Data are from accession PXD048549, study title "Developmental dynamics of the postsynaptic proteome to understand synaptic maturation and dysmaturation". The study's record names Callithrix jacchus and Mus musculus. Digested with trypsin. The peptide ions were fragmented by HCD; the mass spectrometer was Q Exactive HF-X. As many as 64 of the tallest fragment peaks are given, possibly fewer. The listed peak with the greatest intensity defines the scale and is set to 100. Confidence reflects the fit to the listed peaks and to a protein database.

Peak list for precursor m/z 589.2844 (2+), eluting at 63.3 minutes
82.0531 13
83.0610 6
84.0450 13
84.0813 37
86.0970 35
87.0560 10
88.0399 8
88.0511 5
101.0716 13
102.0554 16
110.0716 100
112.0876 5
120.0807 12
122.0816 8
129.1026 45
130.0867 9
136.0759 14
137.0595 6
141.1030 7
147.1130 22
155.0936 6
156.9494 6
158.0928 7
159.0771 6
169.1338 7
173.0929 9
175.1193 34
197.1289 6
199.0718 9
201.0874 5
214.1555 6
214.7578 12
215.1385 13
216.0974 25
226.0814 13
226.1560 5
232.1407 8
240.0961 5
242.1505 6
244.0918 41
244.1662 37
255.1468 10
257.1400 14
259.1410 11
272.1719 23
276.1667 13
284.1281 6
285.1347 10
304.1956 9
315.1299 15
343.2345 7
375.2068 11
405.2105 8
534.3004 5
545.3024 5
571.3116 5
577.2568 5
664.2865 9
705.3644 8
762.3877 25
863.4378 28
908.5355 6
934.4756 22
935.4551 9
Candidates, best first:
#1 NEATGGNYVPR (99%)
Modified residues: none
Mass error: +1.6 ppm
Cleavage: one end was not made by the enzyme
Residues the ladder does not order: N1-E2, G6-N7, Y8-V9
Peak identities:
Imm-E-H2O: 84.0450
a1: 87.0560
Imm-E: 102.0554
Imm-R-NH3: 112.0876
Imm-Y: 136.0759
y1-NH3: 158.0928
y1: 175.1193
a2: 216.0974
b2-H2O: 226.0814
b2: 244.0918
y2-NH3: 255.1468
y2: 272.1719
b3: 315.1299
y4: 534.3004
y6: 705.3644
y7: 762.3877
y8: 863.4378
y9: 934.4756